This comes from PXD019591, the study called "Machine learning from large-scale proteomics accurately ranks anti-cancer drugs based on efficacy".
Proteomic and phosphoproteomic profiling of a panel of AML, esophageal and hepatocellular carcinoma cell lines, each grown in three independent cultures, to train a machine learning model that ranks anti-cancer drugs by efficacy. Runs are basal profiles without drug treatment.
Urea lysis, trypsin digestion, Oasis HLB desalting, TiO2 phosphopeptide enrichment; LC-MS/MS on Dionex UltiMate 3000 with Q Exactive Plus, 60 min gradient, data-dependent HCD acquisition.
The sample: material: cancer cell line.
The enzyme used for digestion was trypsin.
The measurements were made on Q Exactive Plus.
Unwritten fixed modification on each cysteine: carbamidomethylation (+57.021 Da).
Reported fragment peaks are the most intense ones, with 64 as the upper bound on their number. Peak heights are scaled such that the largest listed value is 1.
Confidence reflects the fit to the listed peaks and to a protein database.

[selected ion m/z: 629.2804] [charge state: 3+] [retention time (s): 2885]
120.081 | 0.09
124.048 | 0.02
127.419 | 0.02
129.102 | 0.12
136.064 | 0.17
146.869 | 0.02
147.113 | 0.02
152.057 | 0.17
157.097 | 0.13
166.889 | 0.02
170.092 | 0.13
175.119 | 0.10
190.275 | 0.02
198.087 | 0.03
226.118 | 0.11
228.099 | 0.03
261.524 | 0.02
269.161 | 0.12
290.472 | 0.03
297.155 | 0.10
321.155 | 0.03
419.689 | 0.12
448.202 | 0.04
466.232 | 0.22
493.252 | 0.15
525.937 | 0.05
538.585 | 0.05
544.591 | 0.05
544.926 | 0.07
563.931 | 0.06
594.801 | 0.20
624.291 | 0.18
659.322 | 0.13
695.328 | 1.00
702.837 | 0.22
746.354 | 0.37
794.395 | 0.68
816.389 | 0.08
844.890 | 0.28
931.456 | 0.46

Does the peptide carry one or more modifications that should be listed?
Modified: yes (phosphorylation on S3).

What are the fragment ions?
y1 +R 175.119, y4 +GNF 493.252, y5 +M 624.291, y6 +A 695.328, y7 +V 794.395, y8 +H 931.456, y8^2+ 466.232, y11^2+ +GSI 594.801, y12^2+ +E 659.322, y13^2+ +S 702.837, y14^2+ +S 746.354, b2 +VG 157.097, y16-H3PO4^2+ 816.389, y17-H3PO4^2+ 844.890, b3-H3PO4 226.118, b4-H3PO4 297.155, a2 129.102, imm(F) 120.081

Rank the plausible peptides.
VGS(+79.97)ASSEGSIHVAMGNFR
Est. probability: 98%